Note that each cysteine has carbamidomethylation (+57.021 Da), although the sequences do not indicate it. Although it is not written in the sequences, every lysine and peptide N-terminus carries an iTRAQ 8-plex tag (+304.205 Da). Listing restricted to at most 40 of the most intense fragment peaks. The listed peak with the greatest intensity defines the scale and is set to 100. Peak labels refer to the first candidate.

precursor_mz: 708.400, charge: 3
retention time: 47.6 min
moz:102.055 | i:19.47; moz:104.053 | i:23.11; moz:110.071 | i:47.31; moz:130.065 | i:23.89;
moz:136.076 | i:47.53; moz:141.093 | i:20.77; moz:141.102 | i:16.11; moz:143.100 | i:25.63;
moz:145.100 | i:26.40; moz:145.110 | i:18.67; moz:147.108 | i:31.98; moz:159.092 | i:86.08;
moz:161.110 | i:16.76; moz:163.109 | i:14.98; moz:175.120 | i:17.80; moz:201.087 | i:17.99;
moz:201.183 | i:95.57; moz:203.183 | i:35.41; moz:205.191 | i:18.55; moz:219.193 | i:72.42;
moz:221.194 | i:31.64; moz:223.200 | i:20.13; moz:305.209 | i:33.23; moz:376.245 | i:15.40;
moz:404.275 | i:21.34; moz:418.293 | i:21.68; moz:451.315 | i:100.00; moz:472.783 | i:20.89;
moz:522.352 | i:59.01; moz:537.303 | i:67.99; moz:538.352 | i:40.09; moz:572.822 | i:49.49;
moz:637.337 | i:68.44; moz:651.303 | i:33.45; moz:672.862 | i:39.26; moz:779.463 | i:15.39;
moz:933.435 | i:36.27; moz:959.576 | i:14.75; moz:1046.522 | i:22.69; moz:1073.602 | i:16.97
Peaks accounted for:
* 451.315 = y1
* 159.092 = Imm-W
* 637.337 = b8^2+
* 537.303 = b6^2+
* 522.352 = y2
* 572.822 = b7^2+
* 672.862 = b9^2+
* 305.209 = cleaved tag
* 472.783 = b5^2+
* 102.055 = Imm-E
* 1073.602 = b6
* 779.463 = y4
Best hit: RPSWLEAEAAWAK, almost certain
Modified residues: only the fixed ones | Chemical formula: C84[13C]14H151N25[15N]2O25 | Intensity explained: 41% | From protein: Uncharacterized protein (PCOR1329_LOCUS15038, A0ABN9QVV5) | Position in protein: 69-81 | Observed mass: 2122.178 Da | Stretches of unproven order: R1-L5, A10-W11

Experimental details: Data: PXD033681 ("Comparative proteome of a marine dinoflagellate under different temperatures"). The sample under study is from Prorocentrum donghaiense. The study asks how temperature changes the proteome of the marine dinoflagellate Prorocentrum donghaiense. Cultures were acclimated semi-continuously at 19, 22, 25 and 28 °C, and two biological replicates per temperature were combined in one iTRAQ 8-plex set that was fractionated before LC-MS/MS. Trizol protein extraction, reduction/alkylation, trypsin digestion, C18 desalting, iTRAQ 8-plex labelling, high-pH reversed-phase fractionation, nano-LC-MS/MS on a Q Exactive. Experimental condition: material: cells; medium: K medium in filtered seawater (30 psu); itraq mix: 19, 22, 25 and 28 °C, two biological replicates each. The peptides result from digestion with trypsin. Fragmentation by HCD; spectra measured on Q Exactive.